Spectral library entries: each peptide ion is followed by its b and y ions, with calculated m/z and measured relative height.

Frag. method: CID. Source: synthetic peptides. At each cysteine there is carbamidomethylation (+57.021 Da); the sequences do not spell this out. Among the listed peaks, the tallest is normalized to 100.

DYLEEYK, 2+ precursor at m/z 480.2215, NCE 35
moz=147.1128 | ab=1 | label=y1
moz=279.0975 | ab=35 | label=b2
moz=310.1761 | ab=7 | label=y2
moz=341.1763 | ab=1 | label=y5²⁺
moz=392.1816 | ab=15 | label=b3
moz=422.7080 | ab=3 | label=y6²⁺
moz=439.2187 | ab=6 | label=y3
moz=521.2242 | ab=2 | label=b4
moz=568.2613 | ab=40 | label=y4
moz=650.2668 | ab=5 | label=b5
moz=681.3454 | ab=100 | label=y5
moz=813.3301 | ab=3 | label=b6
moz=844.4087 | ab=1 | label=y6

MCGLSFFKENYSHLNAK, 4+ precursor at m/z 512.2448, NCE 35
moz=147.1128 | ab=1 | label=y1
moz=218.1499 | ab=1 | label=y2
moz=223.1421 | ab=1 | label=y4²⁺
moz=278.1486 | ab=1 | label=y7³⁺
moz=292.0784 | ab=9 | label=b2
moz=316.1629 | ab=1 | label=y8³⁺
moz=332.1928 | ab=2 | label=y3
moz=335.1876 | ab=1 | label=y6²⁺
moz=349.0999 | ab=1 | label=b3
moz=359.1771 | ab=1 | label=y9³⁺
moz=401.8754 | ab=1 | label=y10³⁺
moz=416.7192 | ab=2 | label=y7²⁺
moz=445.2769 | ab=4 | label=y4
moz=450.8982 | ab=2 | label=y11³⁺
moz=462.1839 | ab=1 | label=b4
moz=473.7407 | ab=3 | label=y8²⁺
moz=486.2275 | ab=1 | label=b8²⁺
moz=534.5674 | ab=1 | label=b13³⁺
moz=538.2620 | ab=2 | label=y9²⁺
moz=549.2159 | ab=1 | label=b5
moz=550.7488 | ab=1 | label=b9²⁺
moz=566.6264 | ab=2 | label=y14³⁺
moz=582.3358 | ab=4 | label=y5
moz=585.6335 | ab=100 | label=y15³⁺
moz=602.3094 | ab=3 | label=y10²⁺
moz=607.7703 | ab=1 | label=b10²⁺
moz=610.2764 | ab=2 | label=b15³⁺
moz=669.3679 | ab=3 | label=y6
moz=675.8437 | ab=4 | label=y11²⁺
moz=689.3019 | ab=1 | label=b11²⁺
moz=696.2844 | ab=1 | label=b6
moz=732.8179 | ab=1 | label=b12²⁺
moz=749.3779 | ab=5 | label=y12²⁺
moz=792.8939 | ab=18 | label=y13²⁺
moz=801.3474 | ab=1 | label=b13²⁺
moz=832.4312 | ab=1 | label=y7
moz=843.3528 | ab=1 | label=b7
moz=849.4359 | ab=3 | label=y14²⁺
moz=857.8895 | ab=1 | label=b14²⁺
moz=877.9467 | ab=1 | label=y15²⁺
moz=914.9109 | ab=1 | label=b15²⁺
moz=946.4741 | ab=1 | label=y8
moz=950.4294 | ab=1 | label=b16²⁺
moz=971.4478 | ab=1 | label=b8
moz=1075.5167 | ab=1 | label=y9
moz=1203.6117 | ab=1 | label=y10

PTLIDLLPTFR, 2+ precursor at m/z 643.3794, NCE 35
moz=199.1077 | ab=4 | label=b2
moz=312.1918 | ab=14 | label=b3
moz=322.1874 | ab=1 | label=y2
moz=423.2350 | ab=2 | label=y3
moz=425.2758 | ab=15 | label=b4
moz=431.2451 | ab=1 | label=y7²⁺
moz=520.2878 | ab=100 | label=y4
moz=540.3028 | ab=26 | label=b5
moz=544.3292 | ab=1 | label=y9²⁺
moz=594.8530 | ab=1 | label=y10²⁺
moz=633.3719 | ab=41 | label=y5
moz=653.3868 | ab=14 | label=b6
moz=746.4559 | ab=32 | label=y6
moz=766.4709 | ab=40 | label=b7
moz=861.4828 | ab=73 | label=y7
moz=863.5237 | ab=2 | label=b8
moz=964.5714 | ab=1 | label=b9
moz=974.5670 | ab=36 | label=y8
moz=1087.6510 | ab=24 | label=y9
moz=1111.6398 | ab=1 | label=b10
moz=1188.6987 | ab=4 | label=y10

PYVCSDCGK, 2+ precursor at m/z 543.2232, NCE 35
moz=204.1343 | ab=1 | label=y2
moz=240.0996 | ab=1 | label=y4²⁺
moz=261.1234 | ab=43 | label=b2
moz=360.1918 | ab=16 | label=b3
moz=364.1649 | ab=25 | label=y3
moz=413.1651 | ab=2 | label=y7²⁺
moz=479.1919 | ab=4 | label=y4
moz=494.6968 | ab=9 | label=y8²⁺
moz=520.2224 | ab=8 | label=b4
moz=566.2239 | ab=16 | label=y5
moz=607.2545 | ab=1 | label=b5
moz=722.2814 | ab=20 | label=b6
moz=726.2545 | ab=65 | label=y6
moz=825.3229 | ab=100 | label=y7
moz=882.3121 | ab=1 | label=b7
moz=939.3335 | ab=2 | label=b8
moz=988.3863 | ab=18 | label=y8

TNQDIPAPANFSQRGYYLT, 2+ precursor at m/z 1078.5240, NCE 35
moz=344.1565 | ab=1 | label=b3
moz=396.2129 | ab=1 | label=y3
moz=459.1834 | ab=8 | label=b4
moz=559.2762 | ab=1 | label=y4
moz=572.2675 | ab=18 | label=b5
moz=616.2977 | ab=1 | label=y5
moz=660.3226 | ab=1 | label=y11²⁺
moz=669.3203 | ab=1 | label=b6
moz=740.3574 | ab=11 | label=b7
moz=744.3675 | ab=1 | label=y13²⁺
moz=772.3988 | ab=6 | label=y6
moz=792.8939 | ab=13 | label=y14²⁺
moz=799.3895 | ab=1 | label=b15²⁺
moz=837.4101 | ab=1 | label=b8
moz=849.4359 | ab=12 | label=y15²⁺
moz=880.9212 | ab=17 | label=b16²⁺
moz=900.4574 | ab=4 | label=y7
moz=908.4472 | ab=3 | label=b9
moz=962.4528 | ab=58 | label=b17²⁺
moz=970.9787 | ab=6 | label=y17²⁺
moz=987.4894 | ab=10 | label=y8
moz=1018.9949 | ab=96 | label=b18²⁺
moz=1022.4902 | ab=5 | label=b10
moz=1028.0001 | ab=1 | label=y18²⁺
moz=1134.5579 | ab=5 | label=y9
moz=1169.5586 | ab=5 | label=b11
moz=1248.6007 | ab=8 | label=y10
moz=1256.5906 | ab=1 | label=b12
moz=1319.6378 | ab=1 | label=y11
moz=1384.6492 | ab=3 | label=b13
moz=1416.6907 | ab=41 | label=y12
moz=1487.7278 | ab=3 | label=y13
moz=1540.7502 | ab=4 | label=b14
moz=1584.7805 | ab=100 | label=y14
moz=1597.7717 | ab=1 | label=b15
moz=1697.8646 | ab=4 | label=y15
moz=1760.8351 | ab=6 | label=b16
moz=1812.8915 | ab=3 | label=y16
moz=1923.8984 | ab=1 | label=b17

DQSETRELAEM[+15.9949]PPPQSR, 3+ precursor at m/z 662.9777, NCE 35
moz=244.0928 | ab=6 | label=b2
moz=244.1348 | ab=6 | label=y4²⁺
moz=262.1510 | ab=1 | label=y2
moz=292.6612 | ab=7 | label=y5²⁺
moz=331.1248 | ab=1 | label=b3
moz=341.1876 | ab=44 | label=y6²⁺
moz=390.2096 | ab=1 | label=y3
moz=414.7053 | ab=19 | label=y7²⁺
moz=423.6830 | ab=1 | label=b7²⁺
moz=460.1674 | ab=1 | label=b4
moz=479.2266 | ab=9 | label=y8²⁺
moz=480.2251 | ab=4 | label=b8²⁺
moz=487.2623 | ab=9 | label=y4
moz=514.7451 | ab=12 | label=y9²⁺
moz=515.7437 | ab=6 | label=b9²⁺
moz=561.2151 | ab=1 | label=b5
moz=571.2872 | ab=6 | label=y10²⁺
moz=580.2650 | ab=20 | label=b10²⁺
moz=584.3151 | ab=17 | label=y5
moz=635.8085 | ab=8 | label=y11²⁺
moz=653.7827 | ab=87 | label=b11²⁺
moz=681.3679 | ab=100 | label=y6
moz=702.3090 | ab=6 | label=b12²⁺
moz=717.3162 | ab=1 | label=b6
moz=750.8354 | ab=1 | label=b13²⁺
moz=764.3828 | ab=6 | label=y13²⁺
moz=799.3618 | ab=1 | label=b14²⁺
moz=828.4033 | ab=12 | label=y7
moz=846.3588 | ab=3 | label=b7
moz=863.3911 | ab=6 | label=b15²⁺
moz=872.4202 | ab=34 | label=y15²⁺
moz=906.9070 | ab=1 | label=b16²⁺
moz=957.4459 | ab=4 | label=y8
moz=959.4429 | ab=16 | label=b8
moz=1028.4829 | ab=2 | label=y9
moz=1030.4800 | ab=12 | label=b9
moz=1141.5670 | ab=1 | label=y10
moz=1159.5226 | ab=9 | label=b10
moz=1270.6096 | ab=1 | label=y11
moz=1306.5580 | ab=17 | label=b11

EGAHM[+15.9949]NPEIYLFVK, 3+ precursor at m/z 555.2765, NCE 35
moz=187.0713 | ab=1 | label=b2
moz=197.1284 | ab=1 | label=y3²⁺
moz=198.0873 | ab=1 | label=b4²⁺
moz=246.1812 | ab=4 | label=y2
moz=253.6705 | ab=1 | label=y4²⁺
moz=258.1085 | ab=1 | label=b3
moz=271.6050 | ab=1 | label=b5²⁺
moz=328.6265 | ab=1 | label=b6²⁺
moz=335.2021 | ab=8 | label=y5²⁺
moz=377.1529 | ab=4 | label=b7²⁺
moz=391.7442 | ab=18 | label=y6²⁺
moz=393.2496 | ab=13 | label=y3
moz=395.1674 | ab=3 | label=b4
moz=441.6742 | ab=30 | label=b8²⁺
moz=456.2655 | ab=5 | label=y7²⁺
moz=498.2162 | ab=25 | label=b9²⁺
moz=504.7919 | ab=87 | label=y8²⁺
moz=506.3337 | ab=22 | label=y4
moz=561.8134 | ab=3 | label=y9²⁺
moz=579.7479 | ab=5 | label=b10²⁺
moz=635.3311 | ab=5 | label=y10²⁺
moz=636.2899 | ab=6 | label=b11²⁺
moz=656.2457 | ab=14 | label=b6
moz=669.3970 | ab=82 | label=y5
moz=703.8605 | ab=4 | label=y11²⁺
moz=709.8241 | ab=15 | label=b12²⁺
moz=739.3790 | ab=4 | label=y12²⁺
moz=753.2985 | ab=2 | label=b7
moz=759.3583 | ab=15 | label=b13²⁺
moz=782.4811 | ab=100 | label=y6
moz=882.3411 | ab=6 | label=b8
moz=911.5237 | ab=5 | label=y7
moz=995.4251 | ab=2 | label=b9
moz=1008.5764 | ab=2 | label=y8
moz=1122.6194 | ab=1 | label=y9
moz=1158.4884 | ab=1 | label=b10
moz=1406.7137 | ab=1 | label=y11

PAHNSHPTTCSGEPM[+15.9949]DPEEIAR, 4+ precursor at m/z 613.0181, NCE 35
moz=175.1190 | ab=1 | label=y1
moz=180.1237 | ab=1 | label=y3²⁺
moz=210.6031 | ab=1 | label=b4²⁺
moz=246.1561 | ab=2 | label=y2
moz=254.1192 | ab=1 | label=b5²⁺
moz=281.4683 | ab=1 | label=b8³⁺
moz=306.1561 | ab=1 | label=b3
moz=309.1663 | ab=1 | label=y5²⁺
moz=315.1509 | ab=1 | label=b9³⁺
moz=357.6927 | ab=17 | label=y6²⁺
moz=359.2401 | ab=8 | label=y3
moz=368.4944 | ab=2 | label=b10³⁺
moz=371.1750 | ab=1 | label=b7²⁺
moz=397.5051 | ab=1 | label=b11³⁺
moz=415.2061 | ab=4 | label=y7²⁺
moz=416.5122 | ab=1 | label=b12³⁺
moz=459.5265 | ab=3 | label=b13³⁺
moz=488.2827 | ab=4 | label=y4
moz=491.8774 | ab=4 | label=b14³⁺
moz=507.2310 | ab=1 | label=b5
moz=537.2502 | ab=54 | label=y9²⁺
moz=540.8892 | ab=15 | label=b15³⁺
moz=552.2380 | ab=2 | label=b10²⁺
moz=579.2315 | ab=13 | label=b16³⁺
moz=601.7715 | ab=2 | label=y10²⁺
moz=617.3253 | ab=1 | label=y5
moz=624.2647 | ab=1 | label=b12²⁺
moz=630.2823 | ab=1 | label=y11²⁺
moz=644.2899 | ab=1 | label=b6
moz=648.2805 | ab=2 | label=y17³⁺
moz=654.5966 | ab=1 | label=b18³⁺
moz=688.7860 | ab=100 | label=b13²⁺
moz=697.6108 | ab=4 | label=b19³⁺
moz=714.3781 | ab=16 | label=y6
moz=715.3055 | ab=5 | label=y19³⁺
moz=735.3055 | ab=4 | label=b20³⁺
moz=737.3124 | ab=2 | label=b14²⁺
moz=741.3427 | ab=1 | label=b7
moz=753.8136 | ab=1 | label=y13²⁺
moz=758.9845 | ab=1 | label=b21³⁺
moz=760.9918 | ab=1 | label=y20³⁺
moz=804.3375 | ab=1 | label=y14²⁺
moz=810.8301 | ab=3 | label=b15²⁺
moz=829.4050 | ab=8 | label=y7
moz=842.3904 | ab=1 | label=b8
moz=854.8613 | ab=4 | label=y15²⁺
moz=868.3436 | ab=17 | label=b16²⁺
moz=903.3876 | ab=1 | label=y16²⁺
moz=916.8700 | ab=1 | label=b17²⁺
moz=943.4380 | ab=1 | label=b9
moz=976.4404 | ab=1 | label=y8
moz=981.3912 | ab=1 | label=b18²⁺
moz=1015.4331 | ab=1 | label=y18²⁺
moz=1045.9126 | ab=1 | label=b19²⁺
moz=1072.4546 | ab=1 | label=y19²⁺
moz=1073.4932 | ab=2 | label=y9
moz=1103.4688 | ab=1 | label=b10
moz=1137.9731 | ab=1 | label=b21²⁺
moz=1202.5358 | ab=1 | label=y10
moz=1376.5648 | ab=1 | label=b13

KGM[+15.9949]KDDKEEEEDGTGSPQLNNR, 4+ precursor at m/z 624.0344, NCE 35
moz=175.1190 | ab=1 | label=y1
moz=231.1075 | ab=1 | label=b6³⁺
moz=231.1307 | ab=1 | label=b4²⁺
moz=258.6481 | ab=2 | label=y4²⁺
moz=289.1619 | ab=3 | label=y2
moz=316.8200 | ab=1 | label=b8³⁺
moz=322.6774 | ab=1 | label=y5²⁺
moz=333.1591 | ab=1 | label=b3
moz=346.1576 | ab=1 | label=b6²⁺
moz=359.8342 | ab=1 | label=b9³⁺
moz=371.2037 | ab=93 | label=y6²⁺
moz=403.2048 | ab=30 | label=y3
moz=410.2051 | ab=1 | label=b7²⁺
moz=414.7198 | ab=4 | label=y7²⁺
moz=443.2305 | ab=1 | label=y8²⁺
moz=461.2541 | ab=1 | label=b4
moz=474.7264 | ab=1 | label=b8²⁺
moz=484.2049 | ab=1 | label=b12³⁺
moz=493.7543 | ab=1 | label=y9²⁺
moz=503.2121 | ab=1 | label=b13³⁺
moz=516.2889 | ab=42 | label=y4
moz=536.8947 | ab=5 | label=b14³⁺
moz=539.2477 | ab=1 | label=b9²⁺
moz=555.9018 | ab=2 | label=b15³⁺
moz=576.2810 | ab=4 | label=b5
moz=579.7785 | ab=9 | label=y11²⁺
moz=584.9125 | ab=15 | label=b16³⁺
moz=603.7690 | ab=6 | label=b10²⁺
moz=617.2634 | ab=3 | label=b17³⁺
moz=639.9522 | ab=1 | label=y17³⁺
moz=644.2998 | ab=22 | label=y12²⁺
moz=644.3475 | ab=22 | label=y5
moz=659.9496 | ab=9 | label=b18³⁺
moz=668.2903 | ab=1 | label=b11²⁺
moz=678.2945 | ab=1 | label=y18³⁺
moz=697.6443 | ab=25 | label=b19³⁺
moz=708.8211 | ab=1 | label=y13²⁺
moz=720.9929 | ab=1 | label=y19³⁺
moz=725.8038 | ab=6 | label=b12²⁺
moz=735.6586 | ab=6 | label=b20³⁺
moz=741.4002 | ab=27 | label=y6
moz=754.3145 | ab=3 | label=b13²⁺
moz=770.0046 | ab=1 | label=y20³⁺
moz=773.6729 | ab=3 | label=b21³⁺
moz=804.8383 | ab=14 | label=b14²⁺
moz=819.4029 | ab=1 | label=b7
moz=828.4323 | ab=2 | label=y7
moz=833.3491 | ab=12 | label=b15²⁺
moz=876.8651 | ab=100 | label=b16²⁺
moz=885.4537 | ab=1 | label=y8
moz=925.3915 | ab=1 | label=b17²⁺
moz=948.4455 | ab=1 | label=b8
moz=986.5014 | ab=1 | label=y9
moz=989.4207 | ab=8 | label=b18²⁺
moz=1043.5228 | ab=1 | label=y10
moz=1045.9628 | ab=1 | label=b19²⁺
moz=1077.4882 | ab=1 | label=b9
moz=1158.5498 | ab=1 | label=y11
moz=1206.5306 | ab=1 | label=b10
moz=1287.5924 | ab=1 | label=y12
moz=1450.6002 | ab=1 | label=b12
moz=1665.6908 | ab=1 | label=b15

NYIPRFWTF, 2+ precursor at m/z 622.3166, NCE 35
moz=267.1339 | ab=5 | label=y2
moz=278.1135 | ab=17 | label=b2
moz=378.6950 | ab=1 | label=y5²⁺
moz=391.1976 | ab=56 | label=b3
moz=396.2136 | ab=1 | label=b6²⁺
moz=427.2214 | ab=1 | label=y6²⁺
moz=453.2133 | ab=1 | label=y3
moz=483.7634 | ab=5 | label=y7²⁺
moz=488.2504 | ab=1 | label=b4
moz=489.2532 | ab=1 | label=b7²⁺
moz=539.7771 | ab=10 | label=b8²⁺
moz=565.2951 | ab=1 | label=y8²⁺
moz=600.2817 | ab=1 | label=y4
moz=644.3515 | ab=1 | label=b5
moz=756.3828 | ab=1 | label=y5
moz=791.4199 | ab=2 | label=b6
moz=853.4355 | ab=100 | label=y6
moz=966.5196 | ab=25 | label=y7
moz=977.4992 | ab=8 | label=b7
moz=1078.5469 | ab=4 | label=b8
moz=1129.5829 | ab=1 | label=y8